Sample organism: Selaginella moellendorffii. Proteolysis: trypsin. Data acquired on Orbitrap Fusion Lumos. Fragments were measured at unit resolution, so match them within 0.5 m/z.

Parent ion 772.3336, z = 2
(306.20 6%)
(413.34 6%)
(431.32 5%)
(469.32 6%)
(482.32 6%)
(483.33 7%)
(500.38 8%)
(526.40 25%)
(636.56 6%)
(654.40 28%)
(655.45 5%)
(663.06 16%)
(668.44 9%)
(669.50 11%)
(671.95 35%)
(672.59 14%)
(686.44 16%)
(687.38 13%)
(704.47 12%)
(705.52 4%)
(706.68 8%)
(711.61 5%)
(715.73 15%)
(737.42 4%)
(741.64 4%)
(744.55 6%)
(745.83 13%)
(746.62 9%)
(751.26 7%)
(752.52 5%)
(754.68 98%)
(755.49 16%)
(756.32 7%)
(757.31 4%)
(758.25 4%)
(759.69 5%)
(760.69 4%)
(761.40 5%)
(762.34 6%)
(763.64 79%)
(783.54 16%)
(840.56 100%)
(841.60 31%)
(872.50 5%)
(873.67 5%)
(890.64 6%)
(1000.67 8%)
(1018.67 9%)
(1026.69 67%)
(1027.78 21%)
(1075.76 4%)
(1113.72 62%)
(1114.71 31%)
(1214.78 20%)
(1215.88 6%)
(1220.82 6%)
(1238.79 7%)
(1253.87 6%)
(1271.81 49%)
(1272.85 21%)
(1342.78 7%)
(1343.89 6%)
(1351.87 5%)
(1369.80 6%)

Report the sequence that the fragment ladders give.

Neutral precursor mass: 1542.653 Da, from m/z 772.3336 at charge 2+.

y ions in order from the C-terminus, measured from water plus a proton (19.018):
y2 306.20: +287.18 = a gap (could be M + R, or T + W, in either order)
y3 469.32: +163.12 = Y
y4 526.40: +57.08 = G
y5 654.40: +128.00 = K/Q
y6 783.54: +129.14 = E
y7 840.56: +57.02 = G
y8 1026.69: +186.13 = W
y9 1113.72: +87.03 = S
y10 1214.78: +101.06 = T
y11 1271.81: +57.03 = G
y12 1342.78: +70.97 = A
MH+ exceeds the last y ion by 200.88, corresponding to a gap (could be N + S, in either order)

Start at 1.007 (a proton) and follow the b series from the N-terminus:
b(n) 431.32: +430.31 = an open gap
b(n) 704.47: +273.15 = a gap (could be S + W, in either order)
b(n) 761.40: +56.93 = G
b(n) 890.64: +129.24 = E
b(n) 1018.67: +128.03 = K/Q
b(n) 1075.76: +57.09 = G
b(n) 1238.79: +163.03 = Y
b(n) 1369.80: +131.01 = M
Gap from the last b ion to MH+ - H2O: 155.85 = R

That gives [gap 200.88]AGTSWGE(K/Q)GYMR; these steps do not settle the rest.

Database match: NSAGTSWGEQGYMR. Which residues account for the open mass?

- NS: calculated 201.075, observed 200.88
Whole peptide: calculated 1542.652 Da, measured 1542.653.

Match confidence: almost certain
Interpreted peaks: y2 = 306.20; b5-18 = 413.34; b5 = 431.32; y3 = 469.32; b6-18 = 500.38; y4 = 526.40; y5 = 654.40; y5 iso1 = 655.45; y12-18^2 = 663.06; y12^2 = 671.95; b7-18 = 686.44; b7 = 704.47; b7 iso1 = 705.52; y13-18^2 = 706.68; y13^2 = 715.73; b8-17 = 744.55; b8 = 761.40; p-18^2 = 763.64; y6 = 783.54; y7 = 840.56; y7 iso1 = 841.60; b9-18 = 872.50; b9 = 890.64; b10-18 = 1000.67; b10 = 1018.67; y8 = 1026.69; y8 iso1 = 1027.78; b11 = 1075.76; y9 = 1113.72; y9 iso1 = 1114.71; y10 = 1214.78; y10 iso1 = 1215.88; b12-18 = 1220.82; b12 = 1238.79; y11 = 1271.81; y11 iso1 = 1272.85; y12 = 1342.78; y12 iso1 = 1343.89; b13-18 = 1351.87; b13 = 1369.80